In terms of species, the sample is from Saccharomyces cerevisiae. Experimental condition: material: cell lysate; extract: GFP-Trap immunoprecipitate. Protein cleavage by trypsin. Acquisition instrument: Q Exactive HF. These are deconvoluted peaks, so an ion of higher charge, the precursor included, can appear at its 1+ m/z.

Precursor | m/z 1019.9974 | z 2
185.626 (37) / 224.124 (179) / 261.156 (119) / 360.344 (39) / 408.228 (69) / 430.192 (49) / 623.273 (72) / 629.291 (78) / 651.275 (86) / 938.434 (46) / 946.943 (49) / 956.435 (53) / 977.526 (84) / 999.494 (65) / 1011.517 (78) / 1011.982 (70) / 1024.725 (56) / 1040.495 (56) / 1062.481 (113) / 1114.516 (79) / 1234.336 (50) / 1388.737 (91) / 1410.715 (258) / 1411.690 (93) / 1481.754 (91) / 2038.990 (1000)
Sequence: LNDSQAPKADAQQNKFNK and a sodium ion in place of a proton (+21.982 Da), position not fixed by the fragments, tentative, 40%
Assignments: y2 261.16 | y3 408.23 | b4 430.19 | b6 629.29 | b17-NH3^2 938.43 | b17^2 946.94 | y8 977.53 | b10 1062.48 | y9 1114.52 | y12 1410.72 | y13 1481.75 | precursor 2038.99